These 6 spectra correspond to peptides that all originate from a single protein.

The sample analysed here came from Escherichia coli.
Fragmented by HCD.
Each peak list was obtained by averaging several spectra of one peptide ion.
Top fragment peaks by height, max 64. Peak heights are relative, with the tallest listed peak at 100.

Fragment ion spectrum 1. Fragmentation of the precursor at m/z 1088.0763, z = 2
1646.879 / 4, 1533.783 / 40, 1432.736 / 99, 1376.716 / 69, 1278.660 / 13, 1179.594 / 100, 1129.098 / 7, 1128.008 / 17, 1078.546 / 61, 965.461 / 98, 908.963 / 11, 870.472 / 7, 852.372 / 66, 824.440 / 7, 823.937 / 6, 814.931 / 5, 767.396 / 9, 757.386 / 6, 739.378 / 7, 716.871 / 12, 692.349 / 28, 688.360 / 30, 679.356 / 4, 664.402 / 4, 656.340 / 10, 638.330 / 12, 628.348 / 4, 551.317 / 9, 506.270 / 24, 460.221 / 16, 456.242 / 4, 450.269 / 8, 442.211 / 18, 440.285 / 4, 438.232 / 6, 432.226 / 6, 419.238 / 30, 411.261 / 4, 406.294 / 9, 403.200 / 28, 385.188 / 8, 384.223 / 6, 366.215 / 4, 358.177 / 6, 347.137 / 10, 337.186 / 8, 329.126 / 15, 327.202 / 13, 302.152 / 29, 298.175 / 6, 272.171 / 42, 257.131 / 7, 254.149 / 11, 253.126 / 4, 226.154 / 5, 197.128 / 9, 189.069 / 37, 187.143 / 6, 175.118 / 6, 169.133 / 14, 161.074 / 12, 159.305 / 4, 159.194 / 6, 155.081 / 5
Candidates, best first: {"PVKGM(+15.99)LTGPVTILC(+57.02)WSFPR": "99%"}
Annotation: internal GP (155.081), a(2) (169.133), y(1) (175.118), b(2) (197.128), internal GPV (254.149), y(2) (272.171), internal PVT (298.175), internal PVTI (411.261), y(3) (419.238), internal VKGM(+15.99) (432.226), y(4) (506.270), y(11)-18^2+ (679.356), y(11)^2+ (688.360), y(5) (692.349), y(12)^2+ (716.871), y(13)^2+ (767.396), y(14)-18^2+ (814.931), y(14)^2+ (823.937), y(14)^2+ isotope (824.440), y(6) (852.372), y(7) (965.461), y(8) (1078.546), y(9) (1179.594), y(10) (1278.660), y(12) (1432.736), y(13) (1533.783), y(14) (1646.879)

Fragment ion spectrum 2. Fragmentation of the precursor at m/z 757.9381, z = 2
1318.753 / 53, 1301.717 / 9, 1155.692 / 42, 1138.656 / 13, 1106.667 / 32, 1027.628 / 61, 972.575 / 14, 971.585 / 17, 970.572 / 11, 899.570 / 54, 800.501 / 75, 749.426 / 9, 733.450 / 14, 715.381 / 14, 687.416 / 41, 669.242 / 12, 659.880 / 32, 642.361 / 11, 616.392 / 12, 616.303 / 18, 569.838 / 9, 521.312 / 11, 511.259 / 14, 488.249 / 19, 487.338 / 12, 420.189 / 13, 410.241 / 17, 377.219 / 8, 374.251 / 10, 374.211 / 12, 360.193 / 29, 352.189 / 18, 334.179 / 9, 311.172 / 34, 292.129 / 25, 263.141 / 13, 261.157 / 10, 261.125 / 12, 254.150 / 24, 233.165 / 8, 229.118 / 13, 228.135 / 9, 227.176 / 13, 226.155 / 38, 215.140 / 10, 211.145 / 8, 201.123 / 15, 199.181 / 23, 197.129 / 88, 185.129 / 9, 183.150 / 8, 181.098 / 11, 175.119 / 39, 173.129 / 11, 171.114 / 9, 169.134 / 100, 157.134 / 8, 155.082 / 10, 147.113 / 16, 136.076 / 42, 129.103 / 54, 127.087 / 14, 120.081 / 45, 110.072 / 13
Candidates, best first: {"PVYQQVLAELAKR": "99%"}
Annotation: immonium Y (136.076), internal LA-28 (157.134), a(2) (169.134), y(1) (175.119), internal LA (185.129), b(2) (197.129), internal QV (228.135), internal VY (263.141), internal YQ (292.129), b(3) (360.193), y(3) (374.251), internal YQQ (420.189), y(4) (487.338), b(4) (488.249), y(10)-17^2+ (569.838), y(11)^2+ (659.880), y(6) (687.416), b(6) (715.381), parent-17^2+ (749.426), y(7) (800.501), y(8) (899.570), y(9) (1027.628), y(10)-17 (1138.656), y(10) (1155.692), y(11)-17 (1301.717), y(11) (1318.753)

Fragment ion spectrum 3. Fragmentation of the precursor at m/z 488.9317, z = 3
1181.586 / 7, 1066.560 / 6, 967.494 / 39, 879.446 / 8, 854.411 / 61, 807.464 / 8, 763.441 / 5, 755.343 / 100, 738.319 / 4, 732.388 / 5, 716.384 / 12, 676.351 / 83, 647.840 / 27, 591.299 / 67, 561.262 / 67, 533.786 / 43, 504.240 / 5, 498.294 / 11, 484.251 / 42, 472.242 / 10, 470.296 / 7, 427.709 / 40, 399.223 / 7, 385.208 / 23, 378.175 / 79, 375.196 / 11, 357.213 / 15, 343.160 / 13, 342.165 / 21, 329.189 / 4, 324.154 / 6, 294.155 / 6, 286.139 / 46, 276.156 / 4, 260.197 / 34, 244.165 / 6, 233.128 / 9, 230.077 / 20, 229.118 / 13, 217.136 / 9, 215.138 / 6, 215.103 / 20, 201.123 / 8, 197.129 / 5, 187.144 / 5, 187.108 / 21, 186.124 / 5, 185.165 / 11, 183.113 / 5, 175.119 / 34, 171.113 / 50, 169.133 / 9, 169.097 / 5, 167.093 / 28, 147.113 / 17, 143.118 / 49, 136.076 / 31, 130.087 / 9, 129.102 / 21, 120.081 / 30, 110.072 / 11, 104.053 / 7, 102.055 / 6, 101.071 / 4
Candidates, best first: {"LGLDVLVH(+57.02)GEAER": "99%"}
Annotation: immonium E (102.055), immonium H (110.072), a(2) (143.118), b(2) (171.113), y(1) (175.119), internal DV-28 (187.108), internal LD-28 (201.123), internal DV (215.103), internal LD (229.118), internal GLD (286.139), internal VH(+57.02) (294.155), y(3) (375.196), y(6)^2+ (378.175), internal GLDV (385.208), b(4) (399.223), y(7)^2+ (427.709), a(5) (470.296), y(8)^2+ (484.251), b(5) (498.294), y(4) (504.240), y(9)^2+ (533.786), y(5) (561.262), y(10)^2+ (591.299), y(11)^2+ (647.840), y(12)^2+ (676.351), y(6)-17 (738.319), y(6) (755.343), y(7) (854.411), y(8) (967.494), y(9) (1066.560), y(10) (1181.586)

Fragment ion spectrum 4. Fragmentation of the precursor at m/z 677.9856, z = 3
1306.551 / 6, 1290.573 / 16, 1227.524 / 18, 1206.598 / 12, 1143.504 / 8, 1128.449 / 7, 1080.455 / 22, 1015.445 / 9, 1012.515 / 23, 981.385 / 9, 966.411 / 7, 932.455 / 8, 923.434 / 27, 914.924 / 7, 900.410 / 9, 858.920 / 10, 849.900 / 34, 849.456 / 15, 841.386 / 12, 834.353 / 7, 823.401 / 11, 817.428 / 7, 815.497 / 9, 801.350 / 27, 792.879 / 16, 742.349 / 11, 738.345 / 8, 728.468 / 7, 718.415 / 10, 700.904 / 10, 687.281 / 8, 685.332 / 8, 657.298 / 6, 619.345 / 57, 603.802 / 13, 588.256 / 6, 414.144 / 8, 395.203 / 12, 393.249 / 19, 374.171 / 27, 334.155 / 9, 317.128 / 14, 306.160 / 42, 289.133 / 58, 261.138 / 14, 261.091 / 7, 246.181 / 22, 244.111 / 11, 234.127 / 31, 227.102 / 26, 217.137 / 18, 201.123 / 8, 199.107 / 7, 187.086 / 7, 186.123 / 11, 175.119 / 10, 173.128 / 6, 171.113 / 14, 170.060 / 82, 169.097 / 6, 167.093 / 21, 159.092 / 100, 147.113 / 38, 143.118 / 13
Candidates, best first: {"WFNTNYH(+57.02)YMVPEFVK": "99%"}
Annotation: y(1) (147.113), immonium W (159.092), internal PE-28 (199.107), internal PE (227.102), y(2) (246.181), a(2) (306.160), b(2) (334.155), internal PEF (374.171), y(3) (393.249), internal H(+57.02)YMV (588.256), y(9)^2+ (603.802), y(5) (619.345), y(10)^2+ (685.332), y(6) (718.415), y(11)^2+ (742.349), y(12)^2+ (792.879), y(13)-17^2+ (841.386), y(7) (849.456), y(13)^2+ (849.900), y(14)-17^2+ (914.924), y(14)^2+ (923.434), y(8) (1012.515), y(9) (1206.598)

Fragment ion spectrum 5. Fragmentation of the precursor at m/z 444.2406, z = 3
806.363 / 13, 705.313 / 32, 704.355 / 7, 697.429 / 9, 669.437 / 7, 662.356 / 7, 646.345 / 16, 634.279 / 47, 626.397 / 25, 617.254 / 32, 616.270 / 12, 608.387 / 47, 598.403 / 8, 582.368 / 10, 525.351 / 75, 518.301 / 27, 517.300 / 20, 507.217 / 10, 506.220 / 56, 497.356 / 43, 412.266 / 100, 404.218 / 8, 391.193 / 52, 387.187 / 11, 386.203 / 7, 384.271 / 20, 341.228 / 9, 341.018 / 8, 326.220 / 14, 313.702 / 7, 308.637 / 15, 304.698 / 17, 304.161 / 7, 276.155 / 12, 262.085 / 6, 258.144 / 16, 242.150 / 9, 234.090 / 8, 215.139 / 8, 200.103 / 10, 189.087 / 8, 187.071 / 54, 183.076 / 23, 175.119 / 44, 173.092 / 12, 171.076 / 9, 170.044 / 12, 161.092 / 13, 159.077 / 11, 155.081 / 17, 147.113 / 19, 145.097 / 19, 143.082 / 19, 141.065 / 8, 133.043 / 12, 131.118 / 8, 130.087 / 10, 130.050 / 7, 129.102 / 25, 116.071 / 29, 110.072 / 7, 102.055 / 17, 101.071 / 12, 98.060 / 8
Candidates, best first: {"RLAAITAQDSQ(+0.98)R": "99%"}
Annotation: immonium Q (101.071), internal AA (143.082), internal TA-28 (145.097), internal TA-18 (155.081), internal TA (173.092), y(1) (175.119), internal AQ (200.103), internal IT (215.139), y(2) (304.161), b(6)-18^2+ (304.698), y(5)-18^2+ (308.637), b(6)^2+ (313.702), b(3) (341.228), a(4) (384.271), y(3) (391.193), b(4) (412.266), a(5) (497.356), y(4) (506.220), y(4) isotope (507.217), b(5) (525.351), a(6) (598.403), b(6)-18 (608.387), y(5)-18 (616.270), y(5)-17 (617.254), b(6) (626.397), y(5) (634.279), a(7) (669.437), b(7) (697.429), y(6) (705.313), y(7) (806.363)

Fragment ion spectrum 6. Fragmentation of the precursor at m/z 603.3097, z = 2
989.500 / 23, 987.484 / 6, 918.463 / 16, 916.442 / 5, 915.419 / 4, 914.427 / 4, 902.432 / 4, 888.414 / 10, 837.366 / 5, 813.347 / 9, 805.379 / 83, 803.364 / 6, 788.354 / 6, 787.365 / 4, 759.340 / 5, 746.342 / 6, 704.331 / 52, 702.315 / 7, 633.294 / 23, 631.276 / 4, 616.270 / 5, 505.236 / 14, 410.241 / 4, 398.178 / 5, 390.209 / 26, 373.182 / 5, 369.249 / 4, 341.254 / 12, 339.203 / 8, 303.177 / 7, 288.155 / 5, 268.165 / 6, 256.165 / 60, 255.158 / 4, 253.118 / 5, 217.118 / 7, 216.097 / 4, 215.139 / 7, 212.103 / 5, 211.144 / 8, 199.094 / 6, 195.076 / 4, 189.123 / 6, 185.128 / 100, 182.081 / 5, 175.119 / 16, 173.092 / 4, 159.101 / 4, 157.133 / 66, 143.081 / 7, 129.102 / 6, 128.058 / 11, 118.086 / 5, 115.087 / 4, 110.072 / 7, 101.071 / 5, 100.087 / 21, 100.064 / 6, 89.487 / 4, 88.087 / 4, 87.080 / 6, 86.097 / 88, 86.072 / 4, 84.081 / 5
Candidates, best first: {"L(+31.99)AAITAQDSQR": "99%"}
Annotation: immonium L/I (86.097), immonium Q (101.071), internal AA-28 (115.087), a(1) (118.086), internal AA (143.081), internal AI-28 (157.133), internal TA (173.092), y(1) (175.119), internal AI (185.128), a(2) (189.123), internal IT (215.139), internal SQ (216.097), b(2) (217.118), internal AAI (256.165), b(3) (288.155), y(2) (303.177), y(3)-17 (373.182), y(3) (390.209), y(4) (505.236), y(5)-17 (616.270), y(5) (633.294), y(6) (704.331), y(7)-18 (787.365), y(7)-17 (788.354), y(7) (805.379), y(8) (918.463), y(9) (989.500)

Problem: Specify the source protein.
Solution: 5-methyltetrahydropteroyltriglutamate--homocysteine methyltransferase (metE, P25665).

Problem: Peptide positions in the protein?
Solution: WFNTNYHYMVPEFVK (118-132), PVYQQVLAELAKR (189-201), RLAAITAQDSQR (395-406), LAAITAQDSQR (396-406), LGLDVLVHGEAER (475-487), PVKGMLTGPVTILCWSFPR (547-565).

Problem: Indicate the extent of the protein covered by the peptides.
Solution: 72/753 residues (10%).